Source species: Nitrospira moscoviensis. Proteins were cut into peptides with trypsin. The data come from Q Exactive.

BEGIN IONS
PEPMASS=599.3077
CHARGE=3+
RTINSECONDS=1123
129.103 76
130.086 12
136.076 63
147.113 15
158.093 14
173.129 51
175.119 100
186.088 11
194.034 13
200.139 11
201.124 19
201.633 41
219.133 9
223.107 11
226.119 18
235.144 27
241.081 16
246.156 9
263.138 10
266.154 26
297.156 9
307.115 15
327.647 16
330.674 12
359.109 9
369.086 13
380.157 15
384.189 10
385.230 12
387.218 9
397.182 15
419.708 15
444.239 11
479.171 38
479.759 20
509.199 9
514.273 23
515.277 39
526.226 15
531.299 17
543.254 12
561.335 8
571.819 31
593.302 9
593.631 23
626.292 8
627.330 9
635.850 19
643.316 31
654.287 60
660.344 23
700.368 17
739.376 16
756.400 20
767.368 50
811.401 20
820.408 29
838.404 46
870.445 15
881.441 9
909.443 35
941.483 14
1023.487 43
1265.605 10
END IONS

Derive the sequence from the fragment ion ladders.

The precursor at m/z 599.3077 with charge 3+ has a neutral mass of 1794.901 Da.

y ions, from the C-terminus, starting at water plus a proton (19.018):
y1 175.119: +156.101 = R
y? 531.299: +356.180 = residues not identified by this step
y? 660.344: +129.045 = E
From the end of the y ladder to the whole peptide (MH+): 1135.56 = residues not identified by this step

The b ions, taken from the N-terminus, build up from a proton (1.007):
b? 241.081: +240.074 = residues not identified by this step
b? 397.182: +156.101 = R
b? 526.226: +129.044 = E
b? 654.287: +128.061 = Q
b? 767.368: +113.081 = L/I
b? 838.404: +71.036 = A
b? 909.443: +71.039 = A
b? 1023.487: +114.044 = N
b? 1265.605: +242.118 = a gap (could be E + L/I, or K + N, or N + Q, in either order)

Joining the ladders at b 1023.487 and y 660.344: 113.08 = L/I

The steps fix [240.074 Da]REQLAANLE[356.180 Da]R, where a mass stands for residues that they leave open. L stands for leucine or isoleucine, which have the same mass.

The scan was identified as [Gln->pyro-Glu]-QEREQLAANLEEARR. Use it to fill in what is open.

240.074 Da is [Gln->pyro-Glu]-QE, whose residues add up to 240.075.
356.180 Da is EAR, whose residues add up to 356.181.
Calculated mass 1794.897 Da; observed 1794.901 Da.

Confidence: 0.99
Peak labels: y1-NH3 158.093, y1 175.119, internal AN 186.088, y3(2+) 201.633, b2 241.081, y4(2+) 266.154, b5(2+) 327.647, y5(2+) 330.674, b3-NH3 380.157, b6(2+) 384.189, y3-NH3 385.230, y6(2+) 387.218, b3 397.182, b7(2+) 419.708, y7(2+) 444.239, y8(2+) 479.759, b4-NH3 509.199, y4-NH3 514.273, y9(2+) 515.277, b4 526.226, y4 531.299, internal EREQ 543.254, y10(2+) 571.819, parent-H2O(3+) 593.302, parent-NH3(3+) 593.631, a5 626.292, y11-NH3(2+) 627.330, y11(2+) 635.850, y5-NH3 643.316, b5 654.287, y5 660.344, y12(2+) 700.368, a6 739.376, y6-NH3 756.400, b6 767.368, b14(2+) 811.401, b7 838.404, y7-NH3 870.445, b8 909.443, y8-NH3 941.483, b9 1023.487, b11 1265.605